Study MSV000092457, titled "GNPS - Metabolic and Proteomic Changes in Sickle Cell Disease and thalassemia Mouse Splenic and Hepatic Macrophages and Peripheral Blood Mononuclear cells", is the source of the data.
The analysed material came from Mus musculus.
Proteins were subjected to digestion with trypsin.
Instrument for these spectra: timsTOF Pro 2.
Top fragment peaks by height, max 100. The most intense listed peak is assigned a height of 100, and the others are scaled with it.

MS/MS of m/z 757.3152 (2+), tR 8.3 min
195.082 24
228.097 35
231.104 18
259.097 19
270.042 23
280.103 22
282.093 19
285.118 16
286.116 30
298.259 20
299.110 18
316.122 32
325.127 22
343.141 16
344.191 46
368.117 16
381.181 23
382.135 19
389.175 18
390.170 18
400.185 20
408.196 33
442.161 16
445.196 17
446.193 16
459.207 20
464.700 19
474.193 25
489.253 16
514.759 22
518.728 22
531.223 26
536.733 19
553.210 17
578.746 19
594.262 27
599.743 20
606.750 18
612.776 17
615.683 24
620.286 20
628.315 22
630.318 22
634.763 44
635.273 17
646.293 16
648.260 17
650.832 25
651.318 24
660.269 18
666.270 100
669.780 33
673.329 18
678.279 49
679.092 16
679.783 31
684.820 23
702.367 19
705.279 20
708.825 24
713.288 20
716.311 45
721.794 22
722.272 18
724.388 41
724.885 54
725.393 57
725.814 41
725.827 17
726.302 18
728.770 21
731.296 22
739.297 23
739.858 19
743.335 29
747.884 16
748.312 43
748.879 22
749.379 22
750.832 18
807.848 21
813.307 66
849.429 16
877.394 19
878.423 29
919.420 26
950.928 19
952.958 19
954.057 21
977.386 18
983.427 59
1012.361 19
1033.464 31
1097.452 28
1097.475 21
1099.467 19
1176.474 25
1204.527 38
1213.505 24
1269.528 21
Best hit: ASSGGGGGGLM[Oxidation]EEM[Oxidation]NK (secure, 99%)
Modified residues: oxidation on M11 and oxidation on M14
Calculated monoisotopic mass: 1512.6185 Da
Precursor error: -1.7 ppm
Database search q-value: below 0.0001
Protein match: Ena/VASP-like protein (Evl, P70429)
Protein positions: 256-271
Precursor neutral mass: 1512.616 Da
Order not shown by the fragments: G9-L10, M14-K16
Explained peaks: 228.10 b3-H2O, 285.12 b4-H2O, 344.19 y3-CH4SO, 390.17 internal LM[Oxidation]E, 408.20 y3, 474.19 b7, 634.76 y13^2, 648.26 y5-H2O, 666.27 y5, 678.28 y14^2, 713.29 y15-NH3^2, 721.79 y15^2, 748.31 precursor-H2O^2, 813.31 y6, 919.42 y8-CH4SO, 977.39 b12, 983.43 y8, 1033.46 y10-CH4SO, 1097.45 y10, 1204.53 y13-CH4SO